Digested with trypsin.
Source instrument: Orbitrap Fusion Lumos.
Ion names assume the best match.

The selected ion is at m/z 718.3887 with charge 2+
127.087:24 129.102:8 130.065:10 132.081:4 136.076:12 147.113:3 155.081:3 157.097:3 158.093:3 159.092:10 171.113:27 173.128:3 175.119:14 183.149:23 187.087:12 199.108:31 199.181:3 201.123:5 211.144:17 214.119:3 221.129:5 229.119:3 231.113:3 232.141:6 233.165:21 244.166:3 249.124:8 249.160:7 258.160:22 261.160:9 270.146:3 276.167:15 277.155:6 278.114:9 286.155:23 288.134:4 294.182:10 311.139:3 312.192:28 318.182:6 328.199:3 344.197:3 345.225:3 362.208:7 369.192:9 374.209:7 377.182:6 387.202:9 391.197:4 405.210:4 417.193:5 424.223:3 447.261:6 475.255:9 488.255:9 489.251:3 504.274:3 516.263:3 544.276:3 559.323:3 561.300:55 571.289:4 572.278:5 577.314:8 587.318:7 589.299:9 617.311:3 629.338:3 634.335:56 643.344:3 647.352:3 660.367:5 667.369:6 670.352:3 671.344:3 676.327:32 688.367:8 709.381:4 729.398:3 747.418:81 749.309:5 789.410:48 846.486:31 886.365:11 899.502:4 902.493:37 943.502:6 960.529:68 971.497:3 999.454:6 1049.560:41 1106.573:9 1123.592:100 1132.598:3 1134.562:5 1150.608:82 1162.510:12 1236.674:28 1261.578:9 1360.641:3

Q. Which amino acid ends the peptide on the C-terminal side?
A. Arginine, written R.

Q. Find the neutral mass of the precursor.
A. 1434.763 Da, calculated as (m/z − 1.00728) × 2.

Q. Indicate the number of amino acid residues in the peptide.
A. 12 amino acid residues.

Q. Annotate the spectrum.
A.
175.119	y1
276.167	y2
405.210	y3
504.274	y4
561.300	y5
676.327	y6
789.410	y7
902.493	y8
1049.560	y9
1150.608	y10
286.155	b2
387.202	b3
647.352	b5
158.093	y1-NH3
544.276	y5-NH3
1132.598	y10-H2O
369.192	b3-H2O
516.263	b4-H2O
629.338	b5-H2O
258.160	a2
709.381	parent-H2O(2+)
344.197	int(TFL-H2O)
362.208	int(TFL)
159.092	imm W

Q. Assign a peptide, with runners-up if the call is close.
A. VWTFLLDGVETR (90%)

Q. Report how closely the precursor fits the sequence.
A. The theoretical m/z is 718.3826, which gives an error of +8.4 ppm.

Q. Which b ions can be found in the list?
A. b2, b3 and b5.